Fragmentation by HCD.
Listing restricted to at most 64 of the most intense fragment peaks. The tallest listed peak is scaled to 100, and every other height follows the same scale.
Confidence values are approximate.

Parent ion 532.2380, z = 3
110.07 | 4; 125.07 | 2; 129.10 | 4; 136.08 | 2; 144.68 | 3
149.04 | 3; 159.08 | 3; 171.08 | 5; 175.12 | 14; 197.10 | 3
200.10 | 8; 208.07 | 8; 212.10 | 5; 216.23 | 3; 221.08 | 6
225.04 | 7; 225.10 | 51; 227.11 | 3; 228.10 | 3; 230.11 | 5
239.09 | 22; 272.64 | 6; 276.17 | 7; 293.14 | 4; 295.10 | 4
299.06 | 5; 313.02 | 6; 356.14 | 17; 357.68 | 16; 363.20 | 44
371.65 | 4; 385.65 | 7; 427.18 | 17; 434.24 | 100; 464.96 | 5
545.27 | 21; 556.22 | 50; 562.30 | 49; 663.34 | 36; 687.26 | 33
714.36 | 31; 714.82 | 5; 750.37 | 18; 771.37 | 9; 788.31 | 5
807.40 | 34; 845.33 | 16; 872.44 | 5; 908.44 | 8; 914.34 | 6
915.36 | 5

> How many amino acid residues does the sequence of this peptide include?
It has 15 residues.

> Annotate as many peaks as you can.
175.12 y1; 276.17 y2; 363.20 y3; 434.24 y4; 562.30 y5; 663.34 y6; 750.37 y7; 807.40 y8; 908.44 y9; 225.10 b2; 356.14 b3; 427.18 b4; 556.22 b5; 687.26 b6; 788.31 b7; 845.33 b8; 545.27 y5-NH3; 272.64 y5-H2O++; 385.65 b7-H2O++; 197.10 a2; 159.08 int. TG; 200.10 int. QA; 212.10 int. TQ-H2O; 230.11 int. TQ; 110.07 imm H

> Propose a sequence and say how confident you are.
  SHMAEMTGSTQASTR | 99%

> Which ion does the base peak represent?
m/z 434.24, ion y4, the last 4 residues (ASTR), charge 1+.

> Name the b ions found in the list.
b2, b3, b4, b5, b6, b7 and b8.

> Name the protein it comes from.
Fanconi anemia group M protein (FANCM, Q8IYD8), residues 163 to 177.